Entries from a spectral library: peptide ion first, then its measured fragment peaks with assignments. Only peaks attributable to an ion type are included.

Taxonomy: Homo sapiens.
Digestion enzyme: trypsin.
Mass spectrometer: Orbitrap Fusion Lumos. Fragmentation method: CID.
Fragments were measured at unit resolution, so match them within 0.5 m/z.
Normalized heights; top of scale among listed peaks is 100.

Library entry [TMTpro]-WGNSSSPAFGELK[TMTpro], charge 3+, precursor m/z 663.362
449.4 : 8% "y(5)(2+)"
451.4 : 87% "y(1)"
452.5 : 6% "y(1) 13C"
533.5 : 28% "y(7)(2+)"
546.4 : 10% "b(8)(2+) or y(2)-H2O"
548.4 : 2% "b(2)"
564.4 : 32% "y(2)"
565.5 : 3% "y(2) 13C"
619.9 : 71% "b(9)(2+)"
648.4 : 18% "b(10)(2+)"
693.5 : 8% "y(3)"
712.9 : 60% "b(11)(2+)"
749.3 : 8% "b(4)"
750.6 : 29% "y(4)"
769.5 : 100% "b(12)(2+)"
836.4 : 5% "b(5)"
923.4 : 26% "b(6)"
924.3 : 4% "b(6) 13C"
1091.5 : 9% "b(8)"
1238.6 : 4% "b(9)"
Conf.: 99%

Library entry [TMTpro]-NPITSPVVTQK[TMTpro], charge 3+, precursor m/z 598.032
290.4 : 4% "y(2)(2+)"
340.8 : 7% "y(3)(2+)"
390.4 : 12% "y(4)(2+)"
419.4 : 4% "b(1)"
451.4 : 72% "y(1)"
452.5 : 13% "y(1) 13C"
488.3 : 14% "y(6)(2+) or a(2)"
507.5 : 26% "b(7)(2+)"
532.1 : 5% "y(7)(2+)"
556.9 : 100% "b(8)(2+)"
579.7 : 33% "y(2)"
592.0 : 47% "parent-H2O(3+)"
607.5 : 27% "b(9)(2+)"
629.5 : 11% "b(3)"
662.4 : 9% "b(10)-H2O(2+) or y(3)-H2O"
671.4 : 12% "b(10)(2+)"
680.5 : 26% "y(3)"
730.4 : 7% "b(4)"
817.5 : 21% "b(5)"
818.7 : 10% "b(5) 13C"
1013.6 : 9% "b(7)"
1112.8 : 5% "b(8)"
Conf.: 99%